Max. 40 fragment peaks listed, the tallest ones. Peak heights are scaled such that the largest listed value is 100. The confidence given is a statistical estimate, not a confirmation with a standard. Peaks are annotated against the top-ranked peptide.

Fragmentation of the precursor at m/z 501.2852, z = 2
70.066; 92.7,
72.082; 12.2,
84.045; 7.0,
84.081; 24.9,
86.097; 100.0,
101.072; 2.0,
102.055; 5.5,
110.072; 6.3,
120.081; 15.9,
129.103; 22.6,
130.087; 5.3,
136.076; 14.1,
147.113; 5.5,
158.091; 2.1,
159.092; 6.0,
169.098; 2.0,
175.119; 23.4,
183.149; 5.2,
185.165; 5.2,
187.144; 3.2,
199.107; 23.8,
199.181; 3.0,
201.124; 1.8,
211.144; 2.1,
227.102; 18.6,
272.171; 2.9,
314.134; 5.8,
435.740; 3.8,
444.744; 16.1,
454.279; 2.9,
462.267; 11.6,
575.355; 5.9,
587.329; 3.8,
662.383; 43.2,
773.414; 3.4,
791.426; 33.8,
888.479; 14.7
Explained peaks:
mz,ion
175.119,y1 +R
462.267,y4 +SSL
575.355,y5 +L
662.383,y6 +S
791.426,y7 +E
888.479,y8 +P
444.744,y8^2
211.144,b2 +IP
158.091,y1-NH3
773.414,y7-H2O
435.740,y8-H2O^2
183.149,a2
199.107,PE-CO internal
201.124,SL internal
227.102,PE internal
314.134,PES internal
70.066,imm. P
84.045,imm. E-H2O
86.097,imm. L/I
102.055,imm. E
Putative peptide: IPESLSSLR
How sure: very strong
Calculated mass: 1000.5553 Da | Observed mass: 1000.556 Da | Order not shown by the fragments: S6-L8

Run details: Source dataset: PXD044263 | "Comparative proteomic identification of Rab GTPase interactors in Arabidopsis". Taxon: Arabidopsis thaliana. Experimental condition: strain: Col-0; material: roots; treatment: naphthyl acetic acid; dose: 5 µM; time: 3 days after treatment (17 days growth); medium: 0.3x Murashige and Skoog, 1% sucrose, liquid; extract: anti-GFP co-immunoprecipitation of crosslinked microsomes. The protein sample was treated with trypsin for digestion. Instrument | Q Exactive.